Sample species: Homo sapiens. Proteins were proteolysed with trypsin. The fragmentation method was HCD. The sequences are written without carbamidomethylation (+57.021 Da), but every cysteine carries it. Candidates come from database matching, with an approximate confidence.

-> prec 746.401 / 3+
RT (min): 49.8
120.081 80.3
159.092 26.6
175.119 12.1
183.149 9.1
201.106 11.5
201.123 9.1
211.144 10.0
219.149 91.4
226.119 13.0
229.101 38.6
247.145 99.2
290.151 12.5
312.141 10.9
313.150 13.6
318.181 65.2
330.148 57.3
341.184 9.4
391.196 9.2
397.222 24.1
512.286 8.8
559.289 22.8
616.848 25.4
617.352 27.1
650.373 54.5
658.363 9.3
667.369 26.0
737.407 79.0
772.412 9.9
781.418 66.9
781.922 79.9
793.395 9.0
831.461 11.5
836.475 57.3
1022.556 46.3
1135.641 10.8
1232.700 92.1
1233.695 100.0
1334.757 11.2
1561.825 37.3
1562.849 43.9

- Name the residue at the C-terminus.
  R, that is, arginine.

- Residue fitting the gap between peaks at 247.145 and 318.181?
  Here the gap is 71.036, a match for alanine (A) with its residue mass of 71.037.

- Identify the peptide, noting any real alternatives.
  {"VFAASTVPMTPLWVSPQLHR": "almost certain"}

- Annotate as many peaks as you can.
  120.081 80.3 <imm. F>
159.092 26.6 <imm. W>
175.119 12.1 <y1>
183.149 9.1 <int. PL-CO>
201.106 11.5 <int. PM-CO>
201.123 9.1 <int. TV>
211.144 10.0 <int. PL>
219.149 91.4 <a2>
226.119 13.0 <int. PQ>
229.101 38.6 <int. PM>
247.145 99.2 <b2>
290.151 12.5 <int. FAA>
312.141 10.9 <?>
313.150 13.6 <int. SPQ>
318.181 65.2 <b3>
330.148 57.3 <int. PMT>
341.184 9.4 <?>
391.196 9.2 <?>
397.222 24.1 <int. PLW>
512.286 8.8 <?>
559.289 22.8 <b6-H2O>
616.848 25.4 <y10²⁺>
617.352 27.1 <y10²⁺+i>
650.373 54.5 <y5>
658.363 9.3 <b7-H2O>
667.369 26.0 <y11²⁺>
737.407 79.0 <y6>
772.412 9.9 <y13-H2O²⁺>
781.418 66.9 <y13²⁺>
781.922 79.9 <y13²⁺+i>
793.395 9.0 <?>
831.461 11.5 <?>
836.475 57.3 <y7>
1022.556 46.3 <y8>
1135.641 10.8 <y9>
1232.700 92.1 <y10>
1233.695 100.0 <y10+i>
1334.757 11.2 <?>
1561.825 37.3 <y13>
1562.849 43.9 <?>

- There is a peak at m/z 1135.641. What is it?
  The peak at m/z 1135.641 is the ion y9, which here means the last 9 residues (LWVSPQLHR), charge 1+.

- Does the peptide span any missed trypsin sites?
  No.